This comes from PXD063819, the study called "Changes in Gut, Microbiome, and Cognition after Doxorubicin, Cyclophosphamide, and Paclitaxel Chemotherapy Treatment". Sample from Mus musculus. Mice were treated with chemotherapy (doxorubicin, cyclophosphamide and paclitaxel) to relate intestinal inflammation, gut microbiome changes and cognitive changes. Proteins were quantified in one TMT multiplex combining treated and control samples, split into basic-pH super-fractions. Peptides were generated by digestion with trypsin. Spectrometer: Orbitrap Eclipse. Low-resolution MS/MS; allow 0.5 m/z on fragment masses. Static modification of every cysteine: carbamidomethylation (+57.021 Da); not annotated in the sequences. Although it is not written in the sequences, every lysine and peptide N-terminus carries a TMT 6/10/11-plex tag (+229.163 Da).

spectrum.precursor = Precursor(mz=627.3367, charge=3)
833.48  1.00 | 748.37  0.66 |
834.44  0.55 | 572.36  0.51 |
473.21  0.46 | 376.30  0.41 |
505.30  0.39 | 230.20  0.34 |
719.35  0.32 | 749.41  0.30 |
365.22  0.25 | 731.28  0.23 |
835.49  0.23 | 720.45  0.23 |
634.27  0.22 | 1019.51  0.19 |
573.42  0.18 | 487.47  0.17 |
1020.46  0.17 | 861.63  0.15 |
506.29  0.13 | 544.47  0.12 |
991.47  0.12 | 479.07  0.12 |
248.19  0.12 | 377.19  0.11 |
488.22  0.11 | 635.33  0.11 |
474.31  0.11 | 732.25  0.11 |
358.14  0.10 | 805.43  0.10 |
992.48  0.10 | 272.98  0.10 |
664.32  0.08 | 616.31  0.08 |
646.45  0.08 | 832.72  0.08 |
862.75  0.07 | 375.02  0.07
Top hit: QDVFNWLNEEK, 99%
Chemical formula: C80[13C]8H132N18[15N]2O25
Precursor mass error: +0.1 ppm
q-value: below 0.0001
Species: Mus musculus
Fragment matches: 358.14 (b1), 375.02 (y4 2+), 376.30 (y1), 377.19 (y1 isotope), 473.21 (b2), 474.31 (b2 isotope), 505.30 (y2), 506.29 (y2 isotope), 572.36 (b3), 573.42 (b3 isotope), 616.31 (y3-H2O), 634.27 (y3), 635.33 (y3 isotope), 719.35 (b4), 731.28 (y4-NH3), 732.25 (y4-NH3 isotope), 748.37 (y4), 749.41 (y4 isotope), 833.48 (b5), 834.44 (b5 isotope), 1019.51 (b6)